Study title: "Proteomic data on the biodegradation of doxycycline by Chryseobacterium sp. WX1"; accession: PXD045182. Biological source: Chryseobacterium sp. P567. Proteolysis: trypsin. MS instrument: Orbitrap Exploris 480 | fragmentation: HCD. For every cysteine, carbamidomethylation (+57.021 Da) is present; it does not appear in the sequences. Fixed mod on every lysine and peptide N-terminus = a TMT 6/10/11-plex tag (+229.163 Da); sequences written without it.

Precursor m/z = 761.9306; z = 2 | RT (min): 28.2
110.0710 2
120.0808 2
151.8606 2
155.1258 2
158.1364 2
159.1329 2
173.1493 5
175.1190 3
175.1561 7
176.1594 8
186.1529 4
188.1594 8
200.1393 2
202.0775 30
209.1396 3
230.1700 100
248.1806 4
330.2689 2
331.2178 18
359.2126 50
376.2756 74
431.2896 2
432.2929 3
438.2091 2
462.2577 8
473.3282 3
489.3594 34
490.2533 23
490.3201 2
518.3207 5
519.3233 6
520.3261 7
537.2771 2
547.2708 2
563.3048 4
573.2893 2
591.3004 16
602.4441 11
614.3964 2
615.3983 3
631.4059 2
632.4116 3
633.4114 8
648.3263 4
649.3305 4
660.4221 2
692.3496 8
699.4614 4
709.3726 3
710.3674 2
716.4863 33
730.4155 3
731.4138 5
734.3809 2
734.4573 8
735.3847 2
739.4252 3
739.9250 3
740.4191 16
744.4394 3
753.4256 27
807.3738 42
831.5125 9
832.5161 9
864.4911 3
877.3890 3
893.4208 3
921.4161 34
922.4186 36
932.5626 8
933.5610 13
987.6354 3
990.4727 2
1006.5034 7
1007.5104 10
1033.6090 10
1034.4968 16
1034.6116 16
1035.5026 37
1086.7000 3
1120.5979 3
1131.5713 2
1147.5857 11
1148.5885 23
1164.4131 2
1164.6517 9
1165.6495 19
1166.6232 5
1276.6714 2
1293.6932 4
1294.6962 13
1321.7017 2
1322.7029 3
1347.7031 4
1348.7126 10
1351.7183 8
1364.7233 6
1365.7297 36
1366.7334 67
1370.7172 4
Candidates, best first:
1. EMTTDNIIK - 0.99
Modified residues: only the fixed ones; Molecular formula: C60[13C]8H117N13[15N]2O21S; Precursor error: -0.8 ppm; Matched intensity: 52%; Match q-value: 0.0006
Interpreted peaks: [(230.1700, "tag ion"), (376.2756, "y1"), (359.2126, "b1"), (807.3738, "b5"), (922.4186, "b6 iso1"), (489.3594, "y2"), (921.4161, "b6"), (716.4863, "y4"), (490.2533, "b2"), (331.2178, "a1"), (1034.4968, "b7"), (591.3004, "b3"), (1147.5857, "b8"), (602.4441, "y3"), (1033.6090, "y7"), (1164.6517, "y8"), (832.5161, "y5 iso1"), (831.5125, "y5"), (932.5626, "y6"), (692.3496, "b4"), (462.2577, "a2"), (1006.5034, "a7"), (563.3048, "a3"), (699.4614, "y4-NH3"), (893.4208, "a6"), (573.2893, "b3-H2O")]